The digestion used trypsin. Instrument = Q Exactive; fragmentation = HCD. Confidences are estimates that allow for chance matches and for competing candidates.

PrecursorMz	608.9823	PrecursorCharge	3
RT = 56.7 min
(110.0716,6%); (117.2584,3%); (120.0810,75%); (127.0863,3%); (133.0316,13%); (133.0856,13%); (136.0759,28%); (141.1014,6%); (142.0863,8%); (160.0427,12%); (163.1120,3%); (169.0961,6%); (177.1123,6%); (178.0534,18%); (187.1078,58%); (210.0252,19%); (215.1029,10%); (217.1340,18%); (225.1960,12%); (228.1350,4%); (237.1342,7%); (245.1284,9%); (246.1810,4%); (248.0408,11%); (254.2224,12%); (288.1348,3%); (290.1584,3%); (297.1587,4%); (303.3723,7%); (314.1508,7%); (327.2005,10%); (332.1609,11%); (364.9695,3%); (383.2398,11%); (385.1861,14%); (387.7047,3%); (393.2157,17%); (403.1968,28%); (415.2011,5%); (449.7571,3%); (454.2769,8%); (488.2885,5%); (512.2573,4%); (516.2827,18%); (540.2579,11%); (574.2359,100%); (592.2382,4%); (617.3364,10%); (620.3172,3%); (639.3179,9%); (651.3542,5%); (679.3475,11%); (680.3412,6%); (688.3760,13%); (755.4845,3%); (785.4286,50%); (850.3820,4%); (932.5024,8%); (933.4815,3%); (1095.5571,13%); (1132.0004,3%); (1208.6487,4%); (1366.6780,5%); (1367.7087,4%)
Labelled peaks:
* 246.1810 = y2 +VK
* 383.2398 = y3 +H
* 454.2769 = y4 +A
* 617.3364 = y5 +Y
* 688.3760 = y6 +A
* 785.4286 = y7 +P
* 393.2157 = y7++
* 932.5024 = y8 +F
* 1095.5571 = y9 +Y
* 1208.6487 = y10 +I
* 215.1029 = b2 +DV
* 187.1078 = a2
* 314.1508 = int(PFS-H2O)
* 332.1609 = int(PFS)
* 403.1968 = int(PFSA)
* 516.2827 = int(PFSAI)
* 540.2579 = int(PAYAH)
* 679.3475 = int(PFSAIY)
* 110.0716 = H immonium
* 120.0810 = F immonium
* 136.0759 = Y immonium
Peptide: DVPFSAIYFPAYAHVK
Confidence in the match: 99%
PTMs: none | Theoretical neutral mass: 1823.9247 Da | Bonds covered: 10 of 15 | Order taken from the database: D1-V2, P3-A6, V15-K16